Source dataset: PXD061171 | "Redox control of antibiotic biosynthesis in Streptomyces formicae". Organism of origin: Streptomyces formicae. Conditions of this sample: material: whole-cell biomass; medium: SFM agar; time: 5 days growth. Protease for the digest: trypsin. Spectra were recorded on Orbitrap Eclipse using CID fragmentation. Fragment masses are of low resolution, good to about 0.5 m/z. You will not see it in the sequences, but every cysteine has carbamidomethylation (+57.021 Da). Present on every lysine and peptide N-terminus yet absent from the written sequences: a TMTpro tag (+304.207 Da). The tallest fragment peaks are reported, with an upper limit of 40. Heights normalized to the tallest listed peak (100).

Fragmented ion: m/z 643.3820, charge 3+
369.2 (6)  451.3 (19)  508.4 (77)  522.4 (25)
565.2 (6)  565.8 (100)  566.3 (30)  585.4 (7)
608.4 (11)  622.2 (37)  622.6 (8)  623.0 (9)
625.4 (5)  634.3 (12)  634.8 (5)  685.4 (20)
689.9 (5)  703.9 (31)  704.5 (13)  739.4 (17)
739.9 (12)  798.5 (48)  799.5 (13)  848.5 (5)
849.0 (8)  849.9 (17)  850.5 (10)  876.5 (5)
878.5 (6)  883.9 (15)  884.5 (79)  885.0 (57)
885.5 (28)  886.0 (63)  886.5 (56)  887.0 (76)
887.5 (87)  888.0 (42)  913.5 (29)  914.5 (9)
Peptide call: KYDDLYAK (prob. 0.99)
Modifications: only the fixed ones
Formula: C71[13C]21H145N13[15N]6O24
Calculated mass: 1927.1236 Da
Error: +0.3 ppm
Share of listed intensity explained: 39%
Cleavages seen: 6 of 7
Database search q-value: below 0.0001
Organism: Streptomyces formicae
Annotation:
ion	m/z
b1(2+)	369.2
y1	451.3
b3(2+)	508.4
y2	522.4
b4(2+)	565.8
b5(2+)	622.2
y3	685.4
b6(2+)	703.9
b7(2+)	739.4
y4	798.5
y4 13C	799.5
y5	913.5
y5 13C	914.5